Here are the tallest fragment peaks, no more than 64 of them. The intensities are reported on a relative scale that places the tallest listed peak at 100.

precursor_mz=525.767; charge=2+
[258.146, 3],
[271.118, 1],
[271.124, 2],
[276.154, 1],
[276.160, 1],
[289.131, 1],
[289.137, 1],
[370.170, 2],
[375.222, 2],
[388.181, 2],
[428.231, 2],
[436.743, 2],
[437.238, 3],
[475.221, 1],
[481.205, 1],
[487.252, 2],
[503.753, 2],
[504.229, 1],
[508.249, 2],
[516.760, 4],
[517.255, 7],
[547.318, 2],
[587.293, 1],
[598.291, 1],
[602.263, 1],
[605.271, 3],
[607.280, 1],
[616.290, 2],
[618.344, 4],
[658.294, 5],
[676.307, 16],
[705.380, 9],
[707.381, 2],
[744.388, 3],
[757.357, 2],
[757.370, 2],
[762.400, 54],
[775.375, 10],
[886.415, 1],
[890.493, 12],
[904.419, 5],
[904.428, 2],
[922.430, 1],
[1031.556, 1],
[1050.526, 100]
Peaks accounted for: y2 +EK 276.15 | y3 +V 375.22 | y6 +ATA 618.34 | y7 +S 705.38 | y8 +G 762.40 | y9 +K 890.49 | b2 +C[+57.0215]K 289.13 | b5 +GSA 504.23 | b6 +T 605.27 | b7 +A 676.31 | b8 +V 775.38 | b9 +E 904.42 | y2-H2O 258.15 | y8-H2O 744.39 | y9-H2O 2+ 436.74 | y9-NH3 2+ 437.24 | b2-H2O 271.12 | b7-H2O 658.29 | b8-H2O 757.37 | b9-H2O 886.42 | p-H2O 2+ 516.76 | p-NH3 2+ 517.26 | p 1050.53
Shortlist:
* C[+57.0215]KGSATAVEK: secure, 99%
Formula: C42H75N13O16S; Explained intensity: 88%; Residues whose order the peaks leave open: none

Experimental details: The biological material was derived from Chryseobacterium nematophagum. The sample: material: culture supernatant (secreted proteins); genotype: wild type; time: overnight culture; extract: TCA precipitation. Cleavage enzyme: trypsin. Measured on timsTOF HT.